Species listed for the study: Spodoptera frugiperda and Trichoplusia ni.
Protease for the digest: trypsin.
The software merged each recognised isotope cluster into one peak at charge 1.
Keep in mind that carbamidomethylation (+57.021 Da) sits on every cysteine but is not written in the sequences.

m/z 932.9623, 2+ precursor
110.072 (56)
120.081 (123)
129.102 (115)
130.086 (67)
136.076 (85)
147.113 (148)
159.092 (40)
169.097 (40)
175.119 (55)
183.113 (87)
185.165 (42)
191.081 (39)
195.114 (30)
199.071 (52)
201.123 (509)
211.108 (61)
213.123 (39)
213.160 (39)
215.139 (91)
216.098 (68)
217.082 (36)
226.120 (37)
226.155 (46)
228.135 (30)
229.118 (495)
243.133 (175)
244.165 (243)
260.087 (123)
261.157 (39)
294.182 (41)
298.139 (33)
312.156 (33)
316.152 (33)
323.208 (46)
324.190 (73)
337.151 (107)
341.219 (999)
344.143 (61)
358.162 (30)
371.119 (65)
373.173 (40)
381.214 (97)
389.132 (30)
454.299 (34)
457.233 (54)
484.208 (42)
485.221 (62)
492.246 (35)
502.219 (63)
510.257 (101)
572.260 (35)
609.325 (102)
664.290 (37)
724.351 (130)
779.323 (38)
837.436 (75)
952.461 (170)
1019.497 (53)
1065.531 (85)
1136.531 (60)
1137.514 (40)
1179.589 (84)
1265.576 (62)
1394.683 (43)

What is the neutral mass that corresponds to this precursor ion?
Applying (m/z − 1.00728) × 2 yields 1863.910 Da.

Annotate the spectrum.
147.11	y_1 +K
294.18	y_2 +F
381.21	y_3 +S
510.26	y_4 +E
609.33	y_5 +V
724.35	y_6 +D
837.44	y_7 +I
952.46	y_8 +D
1179.59	y_10 +NI
1394.68	y_12 +SQ
229.12	b_2 +EV
129.10	y_1-H2O
130.09	y_1-NH3
492.25	y_4-H2O
211.11	b_2-H2O
324.19	b_3-H2O
201.12	a_2
298.14	int VES-H2O
316.15	int VES
344.14	int DID
457.23	int IDID
120.08	Imm-F

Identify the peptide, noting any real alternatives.
EVLESQNIDIDVESFK, probability 99%

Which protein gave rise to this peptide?
SFRICE_006717 (SFRICE_006717, A0A2H1VJX7, Spodoptera frugiperda), residues 673 to 688 (other genes whose proteins hold it: 1).